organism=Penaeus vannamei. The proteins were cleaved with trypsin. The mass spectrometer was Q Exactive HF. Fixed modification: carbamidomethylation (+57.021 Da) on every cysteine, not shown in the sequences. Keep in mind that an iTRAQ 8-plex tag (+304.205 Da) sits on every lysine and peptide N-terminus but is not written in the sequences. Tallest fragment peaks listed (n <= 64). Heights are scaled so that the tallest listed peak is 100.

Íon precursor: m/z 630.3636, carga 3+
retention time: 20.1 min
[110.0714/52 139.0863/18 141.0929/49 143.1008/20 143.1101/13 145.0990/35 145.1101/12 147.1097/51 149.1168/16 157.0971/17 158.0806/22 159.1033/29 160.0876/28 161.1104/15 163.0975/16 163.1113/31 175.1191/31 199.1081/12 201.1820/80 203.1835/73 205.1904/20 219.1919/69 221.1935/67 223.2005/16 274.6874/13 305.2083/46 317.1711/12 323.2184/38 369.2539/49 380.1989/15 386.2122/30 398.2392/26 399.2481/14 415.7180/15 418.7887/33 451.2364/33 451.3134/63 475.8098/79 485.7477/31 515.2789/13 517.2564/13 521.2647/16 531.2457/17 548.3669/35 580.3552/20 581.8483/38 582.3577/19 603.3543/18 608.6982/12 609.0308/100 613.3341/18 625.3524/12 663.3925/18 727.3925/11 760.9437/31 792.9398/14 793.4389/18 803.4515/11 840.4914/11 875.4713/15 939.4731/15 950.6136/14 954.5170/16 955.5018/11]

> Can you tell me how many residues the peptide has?
Residues: 8.

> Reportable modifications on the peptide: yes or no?
Yes. On the peptide: oxidation on M6.

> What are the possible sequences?
1) KVNPDM[+15.9949]EK 99%

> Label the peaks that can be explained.
* 609.03 = precursor-64^3
* 475.81 = b_3^2
* 451.31 = y_1
* 369.25 = b_1^2
* 305.21 = tag ion
* 581.85 = b_5^2
* 418.79 = b_2^2
* 580.36 = y_2
* 663.39 = y_3-64
* 875.47 = y_5-64
* 939.47 = y_5
* 950.61 = b_3
* 727.39 = y_3